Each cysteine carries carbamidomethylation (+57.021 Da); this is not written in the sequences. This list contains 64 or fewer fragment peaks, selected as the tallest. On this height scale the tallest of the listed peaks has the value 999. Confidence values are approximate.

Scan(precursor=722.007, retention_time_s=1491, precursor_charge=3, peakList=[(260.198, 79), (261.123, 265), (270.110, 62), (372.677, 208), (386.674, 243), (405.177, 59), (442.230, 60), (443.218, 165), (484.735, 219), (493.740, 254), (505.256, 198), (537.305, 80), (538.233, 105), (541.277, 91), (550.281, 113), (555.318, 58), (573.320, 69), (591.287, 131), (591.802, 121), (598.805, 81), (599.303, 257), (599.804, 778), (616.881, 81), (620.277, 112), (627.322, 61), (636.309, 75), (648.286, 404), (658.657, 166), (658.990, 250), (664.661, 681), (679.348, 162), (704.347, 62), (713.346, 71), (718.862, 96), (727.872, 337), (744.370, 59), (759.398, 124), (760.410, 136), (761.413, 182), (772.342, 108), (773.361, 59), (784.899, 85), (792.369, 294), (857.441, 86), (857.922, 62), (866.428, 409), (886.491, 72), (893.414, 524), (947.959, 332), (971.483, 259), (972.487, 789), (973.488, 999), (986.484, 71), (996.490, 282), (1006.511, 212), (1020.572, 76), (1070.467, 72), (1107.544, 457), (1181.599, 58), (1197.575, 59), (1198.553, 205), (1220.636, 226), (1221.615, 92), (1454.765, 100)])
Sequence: GDPYYNPHLTLTATDCGLR
Assignment confidence: 0.99
Competing matches: -
Calculated mass: 2163.0055 Da | Bond coverage: 13 of 18 | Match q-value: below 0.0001 | Observed mass: 2162.999 Da
Ion assignments: {"270.110": "b(3)", "505.256": "y(4)", "538.233": "internal-PYYN", "620.277": "y(5)", "636.309": "b(11)^2+", "664.661": "y(17)^3+", "679.348": "y(12)^2+", "713.346": "b(13)-H2O^2+", "718.862": "y(13)-H2O^2+", "727.872": "y(13)^2+", "772.342": "internal-PYYNPH", "784.899": "y(14)^2+", "792.369": "y(7)", "857.922": "y(15)-NH3^2+", "866.428": "y(15)^2+", "893.414": "y(8)", "947.959": "y(16)^2+", "996.490": "y(17)^2+", "1006.511": "y(9)", "1107.544": "y(10)", "1220.636": "y(11)", "1454.765": "y(13)"}

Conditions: Derived from Myxococcus xanthus DK 1622. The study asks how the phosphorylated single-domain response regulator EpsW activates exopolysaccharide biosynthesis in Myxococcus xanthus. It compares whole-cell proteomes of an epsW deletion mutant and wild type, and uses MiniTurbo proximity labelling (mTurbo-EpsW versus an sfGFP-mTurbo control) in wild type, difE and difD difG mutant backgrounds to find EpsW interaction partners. Recorded for this sample: strain: DK1622 background; material: cells. Protein digestion was performed with trypsin. Run on Orbitrap Exploris 480, fragmented with HCD.